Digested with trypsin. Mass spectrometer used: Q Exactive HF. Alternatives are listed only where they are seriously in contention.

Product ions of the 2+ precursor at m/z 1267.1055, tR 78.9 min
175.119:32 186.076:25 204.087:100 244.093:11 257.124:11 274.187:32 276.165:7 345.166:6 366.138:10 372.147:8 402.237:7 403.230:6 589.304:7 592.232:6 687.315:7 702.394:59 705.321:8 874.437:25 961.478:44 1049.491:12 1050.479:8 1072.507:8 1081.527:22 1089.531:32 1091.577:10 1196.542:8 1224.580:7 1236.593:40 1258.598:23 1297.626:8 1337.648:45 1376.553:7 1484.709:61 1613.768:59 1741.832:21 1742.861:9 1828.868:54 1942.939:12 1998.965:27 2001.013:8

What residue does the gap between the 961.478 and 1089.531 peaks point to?
gap=128.053; residue=glutamine (Q); residue mass=128.059

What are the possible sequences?
GAQDYGLSKEFTFQSGDLWEVR
Confidence: near certain
Next best: none

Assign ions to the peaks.
y1 (175.119), internal-QD (244.093), b3 (257.124), y2 (274.187), b4 (372.147), y3 (403.230), y4 (589.304), b6 (592.232), b7-H2O (687.315), y5 (702.394), b7 (705.321), y7 (874.437), y8 (961.478), b10 (1049.491), y9-NH3 (1072.507), y18²⁺ (1081.527), y9 (1089.531), b11 (1196.542), y10 (1236.593), parent-NH3²⁺ (1258.598), b12 (1297.626), y11 (1337.648), y12 (1484.709), y13 (1613.768), y14 (1741.832), y15 (1828.868), y17 (1998.965)

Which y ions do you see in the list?
y1, y2, y3, y4, y5, y7, y8, y9, y10, y11, y12, y13, y14, y15, y17 and y18.